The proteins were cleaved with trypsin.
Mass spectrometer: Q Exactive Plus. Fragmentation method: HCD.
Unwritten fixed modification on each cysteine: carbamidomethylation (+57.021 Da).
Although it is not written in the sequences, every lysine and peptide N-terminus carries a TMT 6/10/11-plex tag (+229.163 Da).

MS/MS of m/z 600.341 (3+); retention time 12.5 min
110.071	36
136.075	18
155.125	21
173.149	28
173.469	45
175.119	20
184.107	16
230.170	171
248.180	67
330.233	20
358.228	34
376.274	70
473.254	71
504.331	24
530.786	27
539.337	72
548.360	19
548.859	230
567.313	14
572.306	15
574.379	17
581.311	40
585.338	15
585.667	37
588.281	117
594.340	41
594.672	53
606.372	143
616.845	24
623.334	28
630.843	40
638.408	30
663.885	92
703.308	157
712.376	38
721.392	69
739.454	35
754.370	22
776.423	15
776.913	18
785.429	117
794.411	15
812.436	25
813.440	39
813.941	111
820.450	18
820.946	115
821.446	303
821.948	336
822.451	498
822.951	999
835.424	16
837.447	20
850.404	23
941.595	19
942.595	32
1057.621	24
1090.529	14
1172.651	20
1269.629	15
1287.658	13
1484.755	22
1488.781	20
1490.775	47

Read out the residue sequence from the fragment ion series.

At charge 3+, a precursor m/z of 600.341 gives a neutral mass of 1798.001 Da.

y series, read from the C-terminus, starting from water plus a proton (19.018):
y1 376.274: +357.256 = K(+229.16)
y2 539.337: +163.063 = Y
y3 638.408: +99.071 = V
y4 739.454: +101.046 = T
Remainder from the last y ion to MH+: 1059.55 = a gap (residues unknown)

The b-ion series, read from the N-terminus, with a start of 1.007 (one proton):
b1 358.228: +357.221 = Q with the terminal +229.16
b2 473.254: +115.026 = D
b3 588.281: +115.027 = D
b4 703.308: +115.027 = D

Given the precursor mass, the b ion at 703.308 and the y ion at 739.454 break bonds that are 357.25 apart: K(+229.16)

The peptide QDDDKTVYK is the match, with a theoretical mass of 1798.008 Da.

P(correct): 99%
Fragment annotation:
- y5^2+, 548.859
- whole tag, 230.170
- b4, 703.308
- y6^2+, 606.372
- b3, 588.281
- y7^2+, 663.885
- y2, 539.337
- b2, 473.254
- y1, 376.274
- y8^2+, 721.392
- prec-17^3+, 594.672
- prec-18^3+, 594.340
- b6^2+, 581.311
- b7^2+, 630.843
- b8^2+, 712.376
- y4, 739.454
- b1, 358.228
- y3, 638.408
- b5^2+, 530.786
- a1, 330.233
- imm Y, 136.075
- b6-18^2+, 572.306